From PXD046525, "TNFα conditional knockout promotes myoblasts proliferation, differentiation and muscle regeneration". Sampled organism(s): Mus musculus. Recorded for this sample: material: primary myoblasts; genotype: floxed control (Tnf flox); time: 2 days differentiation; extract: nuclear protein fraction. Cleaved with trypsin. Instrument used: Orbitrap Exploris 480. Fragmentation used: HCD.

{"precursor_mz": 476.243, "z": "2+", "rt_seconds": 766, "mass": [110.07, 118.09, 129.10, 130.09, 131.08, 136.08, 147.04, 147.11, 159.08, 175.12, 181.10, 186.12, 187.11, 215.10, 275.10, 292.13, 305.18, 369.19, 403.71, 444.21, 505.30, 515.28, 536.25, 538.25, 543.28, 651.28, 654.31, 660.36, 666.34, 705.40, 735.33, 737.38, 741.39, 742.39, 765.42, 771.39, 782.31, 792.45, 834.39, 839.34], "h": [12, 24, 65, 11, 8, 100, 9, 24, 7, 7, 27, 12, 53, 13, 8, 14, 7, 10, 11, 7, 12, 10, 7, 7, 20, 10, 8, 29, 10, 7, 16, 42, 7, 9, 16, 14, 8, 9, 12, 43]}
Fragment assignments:
147.11	y(1) +K
538.25	y(4) +EFD
666.34	y(5) +K
737.38	y(6) +A
369.19	y(6)^2
215.10	b(2) +DV
543.28	b(5) +AKE
129.10	y(1)-H2O
130.09	y(1)-NH3
187.11	a(2)
515.28	a(5)
Candidates:
#1 DVAKEFDK (confidence 99%)
Molecular formula: C42H66N10O15; Share of listed intensity explained: 36%; Cleavages seen: 5 of 7; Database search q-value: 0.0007; Protein match: Reticulocalbin-3 (Rcn3, Q8BH97); Protein positions: 63-70; Protein's organism: Mus musculus; Observed mass: 950.471 Da; Order not shown by the fragments: D1-V2, F6-D7